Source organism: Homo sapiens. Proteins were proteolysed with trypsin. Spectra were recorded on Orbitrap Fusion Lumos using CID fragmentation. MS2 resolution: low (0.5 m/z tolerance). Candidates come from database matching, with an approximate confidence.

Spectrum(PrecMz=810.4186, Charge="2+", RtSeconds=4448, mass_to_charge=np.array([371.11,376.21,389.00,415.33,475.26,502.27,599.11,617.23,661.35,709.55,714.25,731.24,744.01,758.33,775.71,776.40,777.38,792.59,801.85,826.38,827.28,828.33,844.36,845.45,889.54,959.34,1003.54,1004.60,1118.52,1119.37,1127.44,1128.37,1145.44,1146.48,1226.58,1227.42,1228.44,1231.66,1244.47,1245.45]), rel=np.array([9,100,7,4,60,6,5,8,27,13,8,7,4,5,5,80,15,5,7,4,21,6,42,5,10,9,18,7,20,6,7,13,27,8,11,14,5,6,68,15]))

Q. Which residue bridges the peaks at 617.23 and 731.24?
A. That is a gap of 114.01, so it matches asparagine (N) (residue mass 114.04).

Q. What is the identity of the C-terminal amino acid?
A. Lysine (K)

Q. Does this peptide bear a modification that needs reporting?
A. Yes, it is modified: a TMT 6/10/11-plex tag on K11.

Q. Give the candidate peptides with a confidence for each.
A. DSWLDNIDWVK(tmt)
Estimated confidence: high, 99%
Close rivals: none in contention

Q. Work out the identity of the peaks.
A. y1 (376.21), y2 (475.26), y3 (661.35), y4 (776.40), y5 (889.54), y6 (1003.54), y7 (1118.52), y8 (1231.66), y9²⁺ (709.55), b3 (389.00), b5 (617.23), b6 (731.24), b7 (844.36), b8 (959.34), b9 (1145.44), b10 (1244.47), y4-H2O (758.33), y10-H2O²⁺ (744.01), b3-H2O (371.11), b5-H2O (599.11), b6-NH3 (714.25), b7-H2O (826.38), b7-NH3 (827.28), b9-H2O (1127.44), b9-NH3 (1128.37), b10-H2O (1226.58), b10-NH3 (1227.42), y4 iso1 (777.38), b7-NH3 iso1 (828.33), b7 iso1 (845.45), y6 iso1 (1004.60), y7 iso1 (1119.37), b9 iso1 (1146.48), b10-NH3 iso1 (1228.44), b10 iso1 (1245.45)

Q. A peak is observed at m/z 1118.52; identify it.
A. The peak at m/z 1118.52 comes from y7, that is, the last 7 residues (DNIDWVK), charge 1+.

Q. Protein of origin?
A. CD2 antigen cytoplasmic tail-binding protein 2 (CD2BP2, O95400), residues 117 to 127.

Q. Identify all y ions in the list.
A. y1, y2, y3, y4, y5, y6, y7, y8 and y9.

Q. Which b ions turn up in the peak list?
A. b3, b5, b6, b7, b8, b9 and b10.